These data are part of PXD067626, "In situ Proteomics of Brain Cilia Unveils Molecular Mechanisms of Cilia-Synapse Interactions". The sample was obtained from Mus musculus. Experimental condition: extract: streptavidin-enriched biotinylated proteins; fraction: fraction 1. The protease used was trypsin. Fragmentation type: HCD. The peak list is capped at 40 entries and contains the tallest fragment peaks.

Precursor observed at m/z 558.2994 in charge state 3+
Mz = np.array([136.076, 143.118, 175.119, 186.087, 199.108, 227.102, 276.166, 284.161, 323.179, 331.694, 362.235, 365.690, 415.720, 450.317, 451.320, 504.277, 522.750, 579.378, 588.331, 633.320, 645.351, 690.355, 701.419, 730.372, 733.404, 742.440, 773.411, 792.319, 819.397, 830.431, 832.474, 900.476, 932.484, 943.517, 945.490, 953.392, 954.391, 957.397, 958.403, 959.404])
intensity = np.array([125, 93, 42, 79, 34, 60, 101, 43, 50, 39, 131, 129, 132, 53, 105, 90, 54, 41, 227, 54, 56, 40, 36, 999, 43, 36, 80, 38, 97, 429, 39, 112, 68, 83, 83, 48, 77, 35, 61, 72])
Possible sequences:
#1 (tmtpro)-GPEGQGLPEVETR	0.99
Mods: a TMTpro tag on the N-terminus; Formula: C65[13C]7H118N18[15N]2O25; Theoretical neutral mass: 1671.8753 Da; Precursor error: +0.7 ppm; Intensity explained: 64%; Cleavages seen: 10 of 12; Protein match: Coiled-coil domain-containing protein 93 (Ccdc93, Q7TQK5); Position in protein: 6-18; Taxon: Mus musculus; Precursor neutral mass: 1671.876 Da; Residues whose order the peaks leave open: P2-E3, V10-E11
Matched peaks: 175.119 = y1, 276.166 = y2, 504.277 = y4, 633.320 = y5, 730.372 = y6, 365.690 = y6++, 900.476 = y8, 362.235 = b1, 588.331 = b3, 645.351 = b4, 773.411 = b5, 830.431 = b6, 943.517 = b7, 186.087 = int GQ, 199.108 = int PE-CO, 227.102 = int PE